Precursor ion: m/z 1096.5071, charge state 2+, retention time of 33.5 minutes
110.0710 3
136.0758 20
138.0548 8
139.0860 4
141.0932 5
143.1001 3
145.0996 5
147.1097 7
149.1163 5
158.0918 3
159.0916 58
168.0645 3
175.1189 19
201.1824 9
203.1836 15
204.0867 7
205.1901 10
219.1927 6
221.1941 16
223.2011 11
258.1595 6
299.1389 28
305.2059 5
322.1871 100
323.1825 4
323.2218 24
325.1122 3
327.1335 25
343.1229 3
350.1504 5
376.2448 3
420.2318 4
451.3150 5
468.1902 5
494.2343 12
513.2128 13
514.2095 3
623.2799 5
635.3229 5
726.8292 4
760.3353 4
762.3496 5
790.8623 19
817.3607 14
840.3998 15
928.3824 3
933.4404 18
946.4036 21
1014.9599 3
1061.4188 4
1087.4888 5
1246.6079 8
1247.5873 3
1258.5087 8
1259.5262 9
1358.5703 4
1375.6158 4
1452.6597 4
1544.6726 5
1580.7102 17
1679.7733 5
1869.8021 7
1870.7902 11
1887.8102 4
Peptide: (itraq8)-YYWVGASDEGHEGDFR (prob. 75%)
Ion assignments: 175.1189 y1, 322.1871 y2, 494.2343 y4, 623.2799 y5, 760.3353 y6, 817.3607 y7, 946.4036 y8, 1061.4188 y9, 1246.6079 b8, 1870.7902 b14, 158.0918 y1-NH3, 928.3824 y8-H2O, 1258.5087 y12-H2O, 1358.5703 y13-NH3, 1087.4888 precursor-H2O^2, 350.1504 int YW, 110.0710 imm H, 136.0758 imm Y, 159.0916 imm W

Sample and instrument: The biological material was derived from Penaeus vannamei. Sample details: material: hepatopancreas; treatment: white spot syndrome virus infection; time: 12 h post infection. Proteolysis was carried out with trypsin. Instrument for these spectra: Q Exactive HF.